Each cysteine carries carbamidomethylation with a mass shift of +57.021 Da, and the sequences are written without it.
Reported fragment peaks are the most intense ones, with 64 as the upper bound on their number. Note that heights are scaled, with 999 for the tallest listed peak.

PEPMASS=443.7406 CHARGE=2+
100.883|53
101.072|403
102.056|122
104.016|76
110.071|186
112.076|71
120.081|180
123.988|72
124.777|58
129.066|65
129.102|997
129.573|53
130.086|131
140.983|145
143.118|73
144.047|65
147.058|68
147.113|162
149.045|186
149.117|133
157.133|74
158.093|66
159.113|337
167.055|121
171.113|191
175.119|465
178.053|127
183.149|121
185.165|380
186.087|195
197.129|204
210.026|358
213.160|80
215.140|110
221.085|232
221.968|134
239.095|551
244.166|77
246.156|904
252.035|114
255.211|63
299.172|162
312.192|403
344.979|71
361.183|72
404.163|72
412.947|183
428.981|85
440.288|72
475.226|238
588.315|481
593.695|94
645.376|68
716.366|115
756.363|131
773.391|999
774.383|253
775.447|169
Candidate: IGQLNDAR - 99%
Modified residues: none; Elemental formula: C36H63N13O13; Error: -0.2 ppm; Explained intensity: 36%; Cleavages seen: 7 of 7; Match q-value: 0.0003; Observed mass: 885.467 Da; Order taken from the database: none
Peak identities:
mz,ion
175.119,y1
246.156,y2
361.183,y3
475.226,y4
588.315,y5
716.366,y6
773.391,y7
171.113,b2
299.172,b3
158.093,y1-NH3
756.363,y7-NH3
143.118,a2
101.072,immonium Q

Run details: For digestion, trypsin was used. Measured on Orbitrap Fusion. Peaks come from MaxQuant's processed lists, in which most multiply charged fragments are given as 1+.